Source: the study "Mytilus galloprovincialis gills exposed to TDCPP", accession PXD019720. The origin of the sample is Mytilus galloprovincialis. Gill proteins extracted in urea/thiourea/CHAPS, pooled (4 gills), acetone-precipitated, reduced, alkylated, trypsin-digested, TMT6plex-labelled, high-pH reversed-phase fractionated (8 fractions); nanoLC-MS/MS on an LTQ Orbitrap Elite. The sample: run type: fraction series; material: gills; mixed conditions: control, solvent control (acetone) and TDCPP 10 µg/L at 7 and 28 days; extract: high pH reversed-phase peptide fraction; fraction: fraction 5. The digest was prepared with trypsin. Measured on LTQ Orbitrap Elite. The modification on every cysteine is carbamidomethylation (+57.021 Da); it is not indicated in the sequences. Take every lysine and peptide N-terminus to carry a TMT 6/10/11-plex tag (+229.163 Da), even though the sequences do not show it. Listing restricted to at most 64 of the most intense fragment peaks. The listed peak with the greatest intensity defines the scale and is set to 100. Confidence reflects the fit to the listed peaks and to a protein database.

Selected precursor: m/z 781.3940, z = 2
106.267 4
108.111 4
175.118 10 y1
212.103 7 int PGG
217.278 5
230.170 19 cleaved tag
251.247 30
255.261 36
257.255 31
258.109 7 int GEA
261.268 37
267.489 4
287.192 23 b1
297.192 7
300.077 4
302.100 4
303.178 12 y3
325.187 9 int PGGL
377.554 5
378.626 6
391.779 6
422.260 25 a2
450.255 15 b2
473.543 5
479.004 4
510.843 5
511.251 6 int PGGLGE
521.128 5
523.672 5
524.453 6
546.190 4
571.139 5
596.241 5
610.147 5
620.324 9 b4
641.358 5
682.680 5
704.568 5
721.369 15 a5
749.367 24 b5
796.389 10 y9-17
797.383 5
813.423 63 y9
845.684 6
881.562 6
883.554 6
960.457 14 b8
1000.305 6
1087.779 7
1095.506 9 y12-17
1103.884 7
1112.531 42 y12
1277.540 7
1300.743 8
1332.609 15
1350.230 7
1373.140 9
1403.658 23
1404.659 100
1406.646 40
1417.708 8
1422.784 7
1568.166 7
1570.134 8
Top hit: GYP(ox)GEPGGLGEAGR (confidence 0.75)